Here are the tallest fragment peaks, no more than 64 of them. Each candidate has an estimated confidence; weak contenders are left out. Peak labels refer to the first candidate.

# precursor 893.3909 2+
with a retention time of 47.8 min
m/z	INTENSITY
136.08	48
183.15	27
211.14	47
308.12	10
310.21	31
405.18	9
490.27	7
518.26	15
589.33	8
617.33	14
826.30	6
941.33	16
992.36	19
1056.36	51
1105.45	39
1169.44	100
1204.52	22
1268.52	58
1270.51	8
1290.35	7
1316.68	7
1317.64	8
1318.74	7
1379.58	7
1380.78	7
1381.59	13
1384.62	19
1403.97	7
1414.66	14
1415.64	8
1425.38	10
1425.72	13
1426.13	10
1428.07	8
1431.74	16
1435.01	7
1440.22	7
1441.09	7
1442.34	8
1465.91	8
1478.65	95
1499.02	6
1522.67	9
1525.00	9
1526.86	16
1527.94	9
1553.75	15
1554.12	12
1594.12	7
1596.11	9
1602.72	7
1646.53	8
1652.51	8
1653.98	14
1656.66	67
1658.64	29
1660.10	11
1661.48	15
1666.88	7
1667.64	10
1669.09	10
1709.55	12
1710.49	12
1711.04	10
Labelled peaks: [(136.08, "immonium Y"), (308.12, "b3"), (310.21, "int PLV"), (405.18, "b4"), (490.27, "a5"), (518.26, "b5"), (589.33, "a6"), (617.33, "b6"), (826.30, "y6"), (941.33, "y7"), (992.36, "y8-CH4SO"), (1056.36, "y8"), (1105.45, "y9-CH4SO"), (1169.44, "y9"), (1204.52, "y10-CH4SO"), (1268.52, "y10"), (1381.59, "y11"), (1414.66, "y12-CH4SO"), (1478.65, "y12")]
What it could be:
1. SGYPLVIDDEEM(+15.99)RMD	likely
2. SGYPLVIDDEEMRM(+15.99)D	unlikely
From protein: FMRFamide-like neuropeptides 9 (flp-9, Q18502)
Location: 76-90

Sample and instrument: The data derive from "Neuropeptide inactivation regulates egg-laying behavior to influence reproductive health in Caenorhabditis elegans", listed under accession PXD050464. Source organism: Caenorhabditis elegans. Recorded for this sample: material: whole worms (adult hermaphrodites); time: day 2 adult; extract: acidified methanol, hexane delipidated, size-exclusion >700 Da, C18 desalted (endogenous peptides). A protease was not used on the sample before the peptides were measured. Measurements were performed with Q Exactive as the instrument.